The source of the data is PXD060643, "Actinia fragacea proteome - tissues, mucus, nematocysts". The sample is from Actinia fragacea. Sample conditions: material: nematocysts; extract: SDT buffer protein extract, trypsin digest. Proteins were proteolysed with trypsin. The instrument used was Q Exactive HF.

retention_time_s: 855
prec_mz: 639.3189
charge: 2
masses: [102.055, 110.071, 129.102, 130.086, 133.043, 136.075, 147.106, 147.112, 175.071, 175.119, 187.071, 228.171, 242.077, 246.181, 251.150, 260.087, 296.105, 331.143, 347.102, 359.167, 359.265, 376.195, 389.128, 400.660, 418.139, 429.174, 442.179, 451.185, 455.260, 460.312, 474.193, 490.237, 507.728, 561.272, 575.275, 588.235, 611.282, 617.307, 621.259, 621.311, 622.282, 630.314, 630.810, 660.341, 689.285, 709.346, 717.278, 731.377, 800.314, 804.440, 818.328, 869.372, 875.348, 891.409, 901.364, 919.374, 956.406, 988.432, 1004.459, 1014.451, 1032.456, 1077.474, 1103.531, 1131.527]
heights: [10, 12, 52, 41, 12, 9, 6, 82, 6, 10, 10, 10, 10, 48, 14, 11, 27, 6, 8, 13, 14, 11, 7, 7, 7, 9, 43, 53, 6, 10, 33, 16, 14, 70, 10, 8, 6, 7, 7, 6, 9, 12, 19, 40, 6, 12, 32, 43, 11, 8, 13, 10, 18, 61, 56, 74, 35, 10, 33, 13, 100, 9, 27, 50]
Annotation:
ion	m/z
y1	147.112
y2	246.181
y3	359.265
y4	460.312
y7	804.440
y10^2	561.272
b3	359.167
b4	474.193
b5	588.235
b6	717.278
b7	818.328
b8	919.374
b9	1032.456
b10	1131.527
y1-H2O	129.102
y1-NH3	130.086
y2-H2O	228.171
b7-H2O	800.314
b7-H2O^2	400.660
b8-H2O	901.364
b8-H2O^2	451.185
b9-H2O	1014.451
b9-H2O^2	507.728
a6	689.285
a9	1004.459
a10	1103.531
prec-H2O^2	630.314
prec-NH3^2	630.810
imm E	102.055
Candidate sequences: {"RSDDNETTLVK": "99%"}
Modified residues: none
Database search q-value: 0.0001
Measured neutral mass: 1276.623 Da